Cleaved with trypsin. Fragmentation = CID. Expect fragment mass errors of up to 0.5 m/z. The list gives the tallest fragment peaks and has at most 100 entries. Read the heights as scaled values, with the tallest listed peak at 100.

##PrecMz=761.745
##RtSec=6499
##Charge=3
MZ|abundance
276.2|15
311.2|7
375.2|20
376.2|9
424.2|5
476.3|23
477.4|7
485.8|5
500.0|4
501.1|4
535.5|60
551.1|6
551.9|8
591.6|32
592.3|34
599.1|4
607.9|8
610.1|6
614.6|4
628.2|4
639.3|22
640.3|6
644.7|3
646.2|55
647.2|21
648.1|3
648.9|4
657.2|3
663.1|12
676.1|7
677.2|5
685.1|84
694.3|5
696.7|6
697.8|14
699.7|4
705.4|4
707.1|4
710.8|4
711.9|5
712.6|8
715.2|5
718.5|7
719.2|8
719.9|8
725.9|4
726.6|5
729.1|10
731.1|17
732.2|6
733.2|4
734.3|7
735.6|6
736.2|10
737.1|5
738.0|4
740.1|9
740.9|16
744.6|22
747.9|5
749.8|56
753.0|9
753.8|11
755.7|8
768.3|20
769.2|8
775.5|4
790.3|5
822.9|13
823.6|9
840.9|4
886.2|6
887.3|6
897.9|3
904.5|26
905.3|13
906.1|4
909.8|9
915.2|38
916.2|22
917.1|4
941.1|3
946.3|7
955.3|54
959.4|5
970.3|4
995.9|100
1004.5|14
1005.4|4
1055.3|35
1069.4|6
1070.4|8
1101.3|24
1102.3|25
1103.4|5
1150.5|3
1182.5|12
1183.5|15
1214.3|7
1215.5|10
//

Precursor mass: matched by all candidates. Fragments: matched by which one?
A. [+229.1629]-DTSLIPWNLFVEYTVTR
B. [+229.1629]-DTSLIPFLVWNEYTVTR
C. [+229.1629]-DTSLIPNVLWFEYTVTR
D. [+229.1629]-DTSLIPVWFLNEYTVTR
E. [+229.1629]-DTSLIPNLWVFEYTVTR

Answer: C, [+229.1629]-DTSLIPNVLWFEYTVTR. The matched b and y ions number 7 for A, 8 for B, 15 for C, 9 for D and 9 for E.

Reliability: near certain, 99%
Assigned peaks: 685.1 (b10++), 535.5 (b8++), 646.2 (b4), 955.3 (b14++), 915.2 (y7), 1055.3 (b16++), 592.3 (b9++), 904.5 (b13++), 1101.3 (y8), 476.3 (y4), 639.3 (y5), 916.2 (y7 13C), 647.2 (b4 13C), 768.3 (y6), 375.2 (y3), 276.2 (y2), 1004.5 (b15++), 822.9 (b12++), 1182.5 (b9), 753.8 (y12-H2O++), 755.7 (precursor-H2O+++), 607.9 (y9++), 769.2 (y6 13C), 477.4 (y4 13C), 551.1 (y8++), 1069.4 (b8), 640.3 (y5 13C), 657.2 (y10++)